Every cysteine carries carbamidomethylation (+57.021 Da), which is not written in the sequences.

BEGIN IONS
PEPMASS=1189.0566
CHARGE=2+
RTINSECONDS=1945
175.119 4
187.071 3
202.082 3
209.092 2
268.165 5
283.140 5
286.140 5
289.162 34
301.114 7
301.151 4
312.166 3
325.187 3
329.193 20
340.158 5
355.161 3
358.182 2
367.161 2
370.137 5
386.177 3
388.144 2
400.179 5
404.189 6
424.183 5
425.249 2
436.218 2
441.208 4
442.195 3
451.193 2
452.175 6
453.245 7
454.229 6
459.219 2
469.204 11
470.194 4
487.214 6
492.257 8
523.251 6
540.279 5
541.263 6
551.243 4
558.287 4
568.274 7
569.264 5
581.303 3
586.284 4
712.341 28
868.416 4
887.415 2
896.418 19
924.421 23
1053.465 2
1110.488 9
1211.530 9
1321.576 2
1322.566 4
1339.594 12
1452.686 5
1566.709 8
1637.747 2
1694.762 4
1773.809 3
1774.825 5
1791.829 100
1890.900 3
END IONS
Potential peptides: {"VGENSVPGANIQTGEPDGYYPGR": 0.99}
Mods: none
Molecular formula: C102H153N29O37
Theoretical neutral mass: 2376.0982 Da
Precursor error: +0.2 ppm
Explained intensity: 73%
Cleavages seen: 17 of 22
Organism: Myxococcus xanthus
Observed mass: 2376.099 Da
Stretches of unproven order: V1-E3, P16-D17, G18-Y19, P21-G22
Peaks accounted for:
- 175.119: y1+
- 187.071: internal GE
- 202.082: internal NS
- 283.140: internal NSV-H2O
- 286.140: b3+
- 301.114: internal GEN
- 301.151: internal NSV
- 312.166: y3-NH3+
- 325.187: internal VPGA
- 329.193: y3+
- 388.144: internal GENS
- 400.179: b4+
- 453.245: internal PGANI
- 459.219: a5+
- 469.204: b5-H2O+
- 487.214: b5+
- 492.257: y4+
- 558.287: a6+
- 568.274: b6-H2O+
- 581.303: internal PGANIQ
- 586.284: b6+
- 712.341: y6+
- 887.415: y17-H2O++
- 896.418: y17++
- 924.421: y8+
- 1053.465: y9+
- 1110.488: y10+
- 1211.530: y11+
- 1321.576: y12-H2O+
- 1322.566: y12-NH3+
- 1339.594: y12+
- 1452.686: y13+
- 1566.709: y14+
- 1637.747: y15+
- 1694.762: y16+
- 1773.809: y17-H2O+
- 1774.825: y17-H2O+ iso1
- 1791.829: y17+
- 1890.900: y18+

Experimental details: Organism(s): Myxococcus xanthus DK 1622. Sample conditions: strain: DK1622 derivative. Proteins were subjected to digestion with trypsin. Instrument: Q Exactive.